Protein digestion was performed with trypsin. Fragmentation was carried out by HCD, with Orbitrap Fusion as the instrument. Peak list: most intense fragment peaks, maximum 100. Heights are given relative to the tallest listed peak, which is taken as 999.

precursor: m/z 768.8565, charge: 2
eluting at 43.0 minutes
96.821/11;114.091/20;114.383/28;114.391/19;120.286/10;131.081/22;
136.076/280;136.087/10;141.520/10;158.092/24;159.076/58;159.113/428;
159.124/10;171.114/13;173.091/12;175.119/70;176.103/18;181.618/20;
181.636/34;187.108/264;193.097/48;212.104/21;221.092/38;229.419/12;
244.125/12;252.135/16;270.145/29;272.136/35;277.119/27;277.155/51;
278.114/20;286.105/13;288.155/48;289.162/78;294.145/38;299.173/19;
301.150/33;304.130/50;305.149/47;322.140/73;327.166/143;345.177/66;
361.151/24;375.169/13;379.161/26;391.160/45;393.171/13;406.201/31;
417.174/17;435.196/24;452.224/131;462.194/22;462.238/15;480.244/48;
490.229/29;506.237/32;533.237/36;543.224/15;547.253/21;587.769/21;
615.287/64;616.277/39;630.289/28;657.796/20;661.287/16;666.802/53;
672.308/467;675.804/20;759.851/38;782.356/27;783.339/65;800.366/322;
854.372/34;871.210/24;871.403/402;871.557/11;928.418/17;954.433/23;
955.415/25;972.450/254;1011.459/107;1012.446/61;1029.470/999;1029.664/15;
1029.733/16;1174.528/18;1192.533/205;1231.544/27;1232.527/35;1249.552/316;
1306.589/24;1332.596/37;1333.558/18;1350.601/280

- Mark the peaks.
  y1+ 175.119; y2+ 289.162; y3+ 452.224; y4+ 615.287; y5+ 672.308; y6+ 800.366; y7+ 871.403; y8+ 972.450; y9+ 1029.470; y10+ 1192.533; y11+ 1249.552; y12+ 1350.601; y12++ 675.804; b2+ 187.108; b3+ 288.155; b4+ 345.177; y1-NH3+ 158.092; y2-NH3+ 272.136; y3-NH3+ 435.196; y6-NH3+ 783.339; y7-NH3+ 854.372; y8-H2O+ 954.433; y8-NH3+ 955.415; y9-H2O+ 1011.459; y9-NH3+ 1012.446; y9-H2O++ 506.237; y10-H2O+ 1174.528; y10-H2O++ 587.769; y11-NH3+ 1232.527; y11-H2O++ 616.277; y12-H2O+ 1332.596; y12-H2O++ 666.802; b3-H2O+ 270.145; b4-H2O+ 327.166; b5-H2O+ 490.229; b6-H2O+ 547.253; a2+ 159.113; precursor-H2O++ 759.851; int. TG-CO 131.081; int. TG 159.076; int. TA 173.091; int. GY-CO 193.097; int. GY 221.092; int. YN 278.114; int. TAQ 301.150; int. TGY-H2O 304.130; int. TGY 322.140; int. TGYG 379.161; imm Y 136.076

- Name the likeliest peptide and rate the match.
  SVTGYGTAQGYYNR
Confidence: confident

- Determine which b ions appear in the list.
  b2, b3 and b4.

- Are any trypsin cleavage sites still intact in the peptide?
  There are none.

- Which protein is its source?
  YTH domain-containing protein ECT2 (ECT2, Q9LJE5), residues 304 to 317 (not unique: other genes encoding it, 1).